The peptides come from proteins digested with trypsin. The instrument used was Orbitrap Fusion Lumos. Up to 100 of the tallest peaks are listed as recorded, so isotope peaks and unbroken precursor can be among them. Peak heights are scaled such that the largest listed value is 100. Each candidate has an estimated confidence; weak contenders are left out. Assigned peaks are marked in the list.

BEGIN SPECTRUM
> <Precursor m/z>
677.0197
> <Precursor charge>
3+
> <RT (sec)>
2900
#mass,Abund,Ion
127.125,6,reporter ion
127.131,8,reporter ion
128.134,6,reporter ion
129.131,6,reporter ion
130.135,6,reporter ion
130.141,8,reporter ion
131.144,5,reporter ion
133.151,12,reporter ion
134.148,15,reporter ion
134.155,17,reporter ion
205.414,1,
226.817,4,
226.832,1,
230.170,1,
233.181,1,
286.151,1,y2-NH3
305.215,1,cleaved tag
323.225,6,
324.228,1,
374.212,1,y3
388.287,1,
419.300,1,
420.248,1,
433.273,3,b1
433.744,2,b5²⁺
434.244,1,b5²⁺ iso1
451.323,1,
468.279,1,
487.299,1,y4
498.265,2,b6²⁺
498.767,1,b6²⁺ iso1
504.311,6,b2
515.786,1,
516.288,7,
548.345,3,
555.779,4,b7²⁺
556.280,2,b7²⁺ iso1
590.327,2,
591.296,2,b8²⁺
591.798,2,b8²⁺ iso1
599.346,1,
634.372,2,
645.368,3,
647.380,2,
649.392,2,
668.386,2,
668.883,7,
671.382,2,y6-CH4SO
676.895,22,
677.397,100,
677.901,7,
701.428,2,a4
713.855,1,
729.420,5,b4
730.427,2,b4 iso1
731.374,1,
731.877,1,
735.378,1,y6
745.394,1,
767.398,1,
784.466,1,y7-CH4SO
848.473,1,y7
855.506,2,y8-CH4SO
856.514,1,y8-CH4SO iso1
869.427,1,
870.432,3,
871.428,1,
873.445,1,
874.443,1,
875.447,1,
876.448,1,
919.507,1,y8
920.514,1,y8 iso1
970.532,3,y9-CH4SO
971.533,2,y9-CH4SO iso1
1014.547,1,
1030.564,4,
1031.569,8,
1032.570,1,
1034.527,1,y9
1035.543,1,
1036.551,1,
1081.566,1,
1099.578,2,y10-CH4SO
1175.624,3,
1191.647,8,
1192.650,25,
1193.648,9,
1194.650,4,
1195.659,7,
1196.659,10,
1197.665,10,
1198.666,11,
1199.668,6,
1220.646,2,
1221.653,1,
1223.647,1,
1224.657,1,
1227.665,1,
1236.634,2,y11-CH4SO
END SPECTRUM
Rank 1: [+304.2071]-QAPQHEDALM[+15.9949]TLAQR, probability 99%
Modifications: a TMTpro tag on the N-terminus and oxidation on M10 | Precursor error: -0.5 ppm | Intensity explained: 32% | Bond coverage: 10 of 14 | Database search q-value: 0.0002